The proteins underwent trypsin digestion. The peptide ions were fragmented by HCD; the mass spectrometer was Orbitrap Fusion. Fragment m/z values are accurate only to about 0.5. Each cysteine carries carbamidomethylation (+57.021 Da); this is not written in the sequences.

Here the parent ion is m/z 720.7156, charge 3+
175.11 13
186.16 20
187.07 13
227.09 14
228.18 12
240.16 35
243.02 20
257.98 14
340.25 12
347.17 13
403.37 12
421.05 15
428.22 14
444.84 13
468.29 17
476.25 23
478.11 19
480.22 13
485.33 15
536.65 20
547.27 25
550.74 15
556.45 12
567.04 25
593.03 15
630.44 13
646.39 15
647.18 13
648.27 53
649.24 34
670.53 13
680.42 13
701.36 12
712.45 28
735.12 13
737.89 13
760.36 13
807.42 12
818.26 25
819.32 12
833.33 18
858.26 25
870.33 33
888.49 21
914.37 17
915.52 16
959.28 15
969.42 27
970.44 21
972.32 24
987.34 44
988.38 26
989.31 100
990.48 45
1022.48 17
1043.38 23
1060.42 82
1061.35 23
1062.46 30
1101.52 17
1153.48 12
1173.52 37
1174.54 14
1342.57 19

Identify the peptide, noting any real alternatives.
{"EKYPELQVIAGNVATAEATR": "99%"}

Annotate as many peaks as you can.
* 989.31 = y10
* 1060.42 = y11
* 648.27 = y6
* 990.48 = y10 iso1
* 987.34 = b8
* 1173.52 = y12
* 240.16 = b2-H2O
* 870.33 = y17++
* 712.45 = b13-H2O++
* 969.42 = b8-H2O
* 988.38 = b8 iso1
* 818.26 = y8
* 547.27 = y5
* 1061.35 = y11 iso1
* 476.25 = y4
* 888.49 = b7
* 1342.57 = b12
* 914.37 = y9-H2O
* 550.74 = b9++
* 421.05 = b3
* 257.98 = b2
* 1174.54 = y12 iso1
* 760.36 = b6
* 347.17 = y3
* 444.84 = b7++
* 175.11 = y1
* 1153.48 = b10-H2O
* 819.32 = y8 iso1
* 807.42 = b15++
* 701.36 = y7-H2O or y14++

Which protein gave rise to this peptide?
Inosine-5'-monophosphate dehydrogenase (guaB, D6GQT6), residues 265 to 284.